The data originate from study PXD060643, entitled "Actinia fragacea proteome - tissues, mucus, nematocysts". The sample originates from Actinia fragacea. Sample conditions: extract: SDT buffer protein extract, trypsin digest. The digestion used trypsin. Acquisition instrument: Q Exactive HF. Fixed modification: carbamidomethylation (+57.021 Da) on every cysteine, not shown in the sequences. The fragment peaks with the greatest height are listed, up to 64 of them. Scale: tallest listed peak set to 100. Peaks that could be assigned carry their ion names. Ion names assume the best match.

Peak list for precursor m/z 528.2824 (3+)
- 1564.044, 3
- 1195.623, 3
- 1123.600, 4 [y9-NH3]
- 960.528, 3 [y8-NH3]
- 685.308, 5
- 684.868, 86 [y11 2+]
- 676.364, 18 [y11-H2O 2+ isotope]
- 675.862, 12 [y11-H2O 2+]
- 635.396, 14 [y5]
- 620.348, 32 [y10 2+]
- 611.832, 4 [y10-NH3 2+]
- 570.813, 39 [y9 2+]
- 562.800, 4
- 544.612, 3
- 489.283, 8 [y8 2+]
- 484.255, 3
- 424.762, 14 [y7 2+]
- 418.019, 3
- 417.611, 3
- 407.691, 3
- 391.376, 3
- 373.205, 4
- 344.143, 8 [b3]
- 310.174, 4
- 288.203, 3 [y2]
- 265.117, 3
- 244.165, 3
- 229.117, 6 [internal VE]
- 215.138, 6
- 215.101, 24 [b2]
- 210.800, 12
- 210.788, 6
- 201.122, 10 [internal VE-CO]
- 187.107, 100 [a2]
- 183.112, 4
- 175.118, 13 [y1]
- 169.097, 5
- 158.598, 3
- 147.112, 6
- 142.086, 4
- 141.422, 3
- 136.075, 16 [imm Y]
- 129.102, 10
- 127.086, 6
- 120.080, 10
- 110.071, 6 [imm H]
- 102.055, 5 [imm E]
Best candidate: DVEVYEGRPIHIR - almost certain, 99%
Elemental formula: C70H111N21O21
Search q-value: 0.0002
Order taken from the database: D1-V2, G7-R8, P9-H11